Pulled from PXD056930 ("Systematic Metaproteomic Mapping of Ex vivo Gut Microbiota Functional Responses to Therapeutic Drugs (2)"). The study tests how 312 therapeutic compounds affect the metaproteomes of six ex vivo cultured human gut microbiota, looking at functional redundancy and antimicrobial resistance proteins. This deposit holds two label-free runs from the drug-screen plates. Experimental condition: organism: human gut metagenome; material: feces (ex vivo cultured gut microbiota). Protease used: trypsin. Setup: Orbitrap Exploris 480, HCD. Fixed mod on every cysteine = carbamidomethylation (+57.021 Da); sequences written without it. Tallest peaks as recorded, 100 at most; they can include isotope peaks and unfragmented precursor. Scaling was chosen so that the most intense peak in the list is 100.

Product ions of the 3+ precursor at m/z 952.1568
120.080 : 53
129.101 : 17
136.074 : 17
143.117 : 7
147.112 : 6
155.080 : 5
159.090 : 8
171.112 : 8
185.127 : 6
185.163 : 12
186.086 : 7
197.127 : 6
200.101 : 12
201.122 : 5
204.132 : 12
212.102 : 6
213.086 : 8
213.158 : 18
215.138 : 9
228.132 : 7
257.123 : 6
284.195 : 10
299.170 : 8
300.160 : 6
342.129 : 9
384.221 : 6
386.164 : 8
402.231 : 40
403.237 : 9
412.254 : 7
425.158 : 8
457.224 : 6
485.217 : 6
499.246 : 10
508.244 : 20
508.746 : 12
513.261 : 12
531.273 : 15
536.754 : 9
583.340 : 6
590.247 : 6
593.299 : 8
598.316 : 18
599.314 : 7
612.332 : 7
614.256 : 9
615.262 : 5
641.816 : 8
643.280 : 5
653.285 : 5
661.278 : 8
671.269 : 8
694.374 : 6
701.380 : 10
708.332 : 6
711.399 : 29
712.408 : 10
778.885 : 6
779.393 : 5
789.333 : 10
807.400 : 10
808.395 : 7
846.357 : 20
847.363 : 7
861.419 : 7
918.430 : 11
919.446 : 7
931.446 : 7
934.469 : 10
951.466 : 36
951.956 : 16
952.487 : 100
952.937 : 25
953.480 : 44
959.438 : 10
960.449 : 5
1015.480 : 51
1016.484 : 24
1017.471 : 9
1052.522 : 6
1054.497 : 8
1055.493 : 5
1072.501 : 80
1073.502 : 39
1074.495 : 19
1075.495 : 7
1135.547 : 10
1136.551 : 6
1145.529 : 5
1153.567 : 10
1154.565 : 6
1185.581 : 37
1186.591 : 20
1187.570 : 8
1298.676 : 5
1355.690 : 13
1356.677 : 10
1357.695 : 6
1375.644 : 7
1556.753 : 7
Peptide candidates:
1. VLAQADIPDETFAQGILGPGCGIEPTGK [0.90]
Molecular formula: C125H200N32O42S | Error: +9.4 ppm | Explained intensity: 62% | Bond coverage: 19 of 27 | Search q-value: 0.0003
Ion assignments: 147.112 y1, 204.132 y2, 402.231 y4, 531.273 y5, 701.380 y7, 861.419 y8, 918.430 y9, 1015.480 y10, 508.244 y10(2+), 1072.501 y11, 536.754 y11(2+), 1185.581 y12, 593.299 y12(2+), 1298.676 y13, 1355.690 y14, 213.158 b2, 284.195 b3, 412.254 b4, 598.316 b6, 711.399 b7, 1052.522 b10, 1153.567 b11, 1556.753 b15, 129.101 y1-H2O, 384.221 y4-H2O, 513.261 y5-H2O, 499.246 y10-H2O(2+), 1054.497 y11-H2O, 694.374 b7-NH3, 1135.547 b11-H2O, 185.163 a2, 143.117 GI-CO internal, 155.080 GP internal, 171.112 GI internal, 185.127 LA internal, 186.086 QG internal, 200.101 AQ internal, 212.102 GPG internal, 213.086 PD internal, 257.123 AQG internal, 299.170 QGI internal, 342.129 PDE internal, 386.164 AQAD internal, 485.217 PGCGI internal, 590.247 PDETF internal, 614.256 PGCGIE internal, 661.278 PDETFA internal, 120.080 immonium F, 403.237 y4 isotope, 508.746 y10(2+) isotope, 599.314 b6 isotope, 615.262 PGCGIE internal isotope, 712.408 b7 isotope, 1016.484 y10 isotope, 1055.493 y11-H2O isotope, 1073.502 y11 isotope, 1136.551 b11-H2O isotope, 1154.565 b11 isotope, 1186.591 y12 isotope